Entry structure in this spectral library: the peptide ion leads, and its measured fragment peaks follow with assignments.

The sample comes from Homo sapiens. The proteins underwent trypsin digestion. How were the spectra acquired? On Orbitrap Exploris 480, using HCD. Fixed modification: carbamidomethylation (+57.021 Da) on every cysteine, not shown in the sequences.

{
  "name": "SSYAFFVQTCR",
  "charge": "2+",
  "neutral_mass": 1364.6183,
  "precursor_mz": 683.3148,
  "data": [[120.082,28,"imm(F)"],[129.103,19],[136.076,100,"imm(Y)"],[147.114,18],[175.120,22,"y1"],[187.145,26],[197.131,18],[215.139,21],[226.703,43],[283.145,44],[290.747,16],[311.142,26],[320.123,24,"b3-H2O"],[338.140,15,"b3"],[348.736,14],[409.172,18,"b4"],[436.196,17,"y3"],[504.763,16],[553.273,18],[564.253,36,"y4"],[635.344,60],[663.327,46,"y5"],[664.341,22],[746.365,18],[793.369,15,"y6-NH3"],[810.398,69,"y6"],[957.450,71,"y7"],[1008.517,19],[1028.500,19,"y8"],[1029.487,23],[1061.418,16],[1065.543,18],[1152.575,19],[1175.577,15],[1363.249,27],[1397.224,15]]
}
Estimated confidence: 0.99